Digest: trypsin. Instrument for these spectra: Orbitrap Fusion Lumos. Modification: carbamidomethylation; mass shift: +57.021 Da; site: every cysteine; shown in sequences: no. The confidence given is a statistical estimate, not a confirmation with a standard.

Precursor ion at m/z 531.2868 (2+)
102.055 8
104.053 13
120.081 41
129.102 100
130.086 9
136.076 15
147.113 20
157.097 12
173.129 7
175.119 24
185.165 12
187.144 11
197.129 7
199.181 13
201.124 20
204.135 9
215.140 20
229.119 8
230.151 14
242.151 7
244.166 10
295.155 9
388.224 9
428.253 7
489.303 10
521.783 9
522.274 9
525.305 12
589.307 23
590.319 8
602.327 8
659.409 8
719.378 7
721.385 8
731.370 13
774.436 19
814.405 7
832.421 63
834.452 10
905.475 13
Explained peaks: [(147.11, "y(1)+"), (489.30, "y(5)+"), (659.41, "y(7)+"), (774.44, "y(8)+"), (905.48, "y(9)+"), (157.10, "b(2)+"), (130.09, "y(1)-NH3+"), (230.15, "y(2)-H2O+"), (129.10, "a(2)+"), (242.15, "internal-VAA"), (104.05, "immonium M")]
Interpretation: GVMDAVVAATK
Certainty: almost certain
PTMs: none
Molecular formula: C45H80N12O15S
Theoretical neutral mass: 1060.5587 Da
Precursor mass error: +0.3 ppm
Matched intensity: 36%
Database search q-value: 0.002